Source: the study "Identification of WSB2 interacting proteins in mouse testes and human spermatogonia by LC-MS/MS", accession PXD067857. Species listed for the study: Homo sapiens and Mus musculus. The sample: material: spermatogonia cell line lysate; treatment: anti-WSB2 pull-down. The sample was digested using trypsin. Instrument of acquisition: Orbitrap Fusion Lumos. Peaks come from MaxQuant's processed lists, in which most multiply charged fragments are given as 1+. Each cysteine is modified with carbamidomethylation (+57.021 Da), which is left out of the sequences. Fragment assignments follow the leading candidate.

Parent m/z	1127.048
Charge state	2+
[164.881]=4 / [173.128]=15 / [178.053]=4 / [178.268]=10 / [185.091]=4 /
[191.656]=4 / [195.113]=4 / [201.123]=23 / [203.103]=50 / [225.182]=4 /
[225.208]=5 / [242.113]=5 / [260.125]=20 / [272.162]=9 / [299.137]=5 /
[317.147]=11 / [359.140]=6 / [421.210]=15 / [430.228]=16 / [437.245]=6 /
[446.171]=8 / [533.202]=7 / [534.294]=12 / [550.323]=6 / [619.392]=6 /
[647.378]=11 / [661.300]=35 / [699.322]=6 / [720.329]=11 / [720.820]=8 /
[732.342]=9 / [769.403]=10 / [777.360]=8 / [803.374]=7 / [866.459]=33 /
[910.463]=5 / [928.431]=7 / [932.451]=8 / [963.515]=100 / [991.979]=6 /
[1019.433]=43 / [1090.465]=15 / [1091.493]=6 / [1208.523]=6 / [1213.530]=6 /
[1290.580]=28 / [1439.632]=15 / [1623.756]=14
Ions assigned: 203.103 -> y2; 260.125 -> y3; 317.147 -> y4; 430.228 -> y5; 769.403 -> y8; 866.459 -> y9; 963.515 -> y10; 201.123 -> b2; 272.162 -> b3; 932.451 -> b9; 1290.580 -> b12; 185.091 -> y2-H2O; 242.113 -> y3-H2O; 299.137 -> y4-H2O; 699.322 -> b7-H2O; 173.128 -> a2; 195.113 -> int. PP; 359.140 -> int. PTC; 421.210 -> int. PPPE; 446.171 -> int. PSTC; 533.202 -> int. PSTCS; 534.294 -> int. PPPEL; 550.323 -> int. PPELL; 647.378 -> int. PPPELL; 661.300 -> int. PSTCSK
Interpretation: TVAPSTCSKPTCPPPELLGGPS, probable, 90%
Molecular formula: C96H157N25O33S2
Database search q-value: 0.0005
Observed mass: 2252.081 Da
Termini: one end was not made by the enzyme
Order not shown by the fragments: T1-V2, P4-K9, P10-C12, P15-L17, P21-S22